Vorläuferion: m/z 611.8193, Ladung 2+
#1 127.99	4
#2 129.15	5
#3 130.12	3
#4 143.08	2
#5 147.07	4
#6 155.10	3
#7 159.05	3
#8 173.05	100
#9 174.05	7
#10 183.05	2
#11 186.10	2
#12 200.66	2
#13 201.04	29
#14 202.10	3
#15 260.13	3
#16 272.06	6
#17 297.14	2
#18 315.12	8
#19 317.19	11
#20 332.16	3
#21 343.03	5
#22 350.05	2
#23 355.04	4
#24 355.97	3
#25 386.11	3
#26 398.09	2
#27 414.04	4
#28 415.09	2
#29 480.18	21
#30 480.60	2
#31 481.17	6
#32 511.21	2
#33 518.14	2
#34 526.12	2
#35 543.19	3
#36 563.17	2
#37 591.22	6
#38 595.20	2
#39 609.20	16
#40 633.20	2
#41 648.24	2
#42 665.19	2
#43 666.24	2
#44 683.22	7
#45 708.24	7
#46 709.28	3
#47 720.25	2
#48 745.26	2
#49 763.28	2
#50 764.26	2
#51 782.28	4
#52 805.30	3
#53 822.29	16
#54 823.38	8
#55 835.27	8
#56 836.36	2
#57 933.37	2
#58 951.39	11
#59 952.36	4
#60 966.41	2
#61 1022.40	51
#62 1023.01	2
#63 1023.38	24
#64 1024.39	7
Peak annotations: 147.07 y1 +K; 260.13 y2 +L; 317.19 y3 +G; 480.18 y4 +Y; 609.20 y5 +E; 708.24 y6 +V; 822.29 y7 +N; 951.39 y8 +E; 1022.40 y9 +A; 201.04 b2 +TV; 272.06 b3 +A; 591.22 y5-H2O; 805.30 y7-NH3; 933.37 y8-H2O; 183.05 b2-H2O; 173.05 a2; 709.28 y6 iso1; 823.38 y7 iso1; 952.36 y8 iso1
Likeliest peptide: TVAENVEYGLK
Confidence: 99%
Mods: none; Theoretical neutral mass: 1221.6241 Da; Precursor mass error: -0.1 ppm; Backbone bonds with an ion: 9 of 10; Source protein: Glycine betaine/L-proline ABC transporter, ATPase subunit (Tery_4109, Q10XA7); Position in protein: 132-142; Taxon: Trichodesmium erythraeum; Observed mass: 1221.624 Da; Stretches of unproven order: T1-V2

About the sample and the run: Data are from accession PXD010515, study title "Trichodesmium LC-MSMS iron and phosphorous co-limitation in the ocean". Sample from Trichodesmium erythraeum IMS101. Recorded for this sample: strain: IMS101. Digested with trypsin. The measurements were made on Orbitrap Fusion. MS2 resolution: low (0.5 m/z tolerance).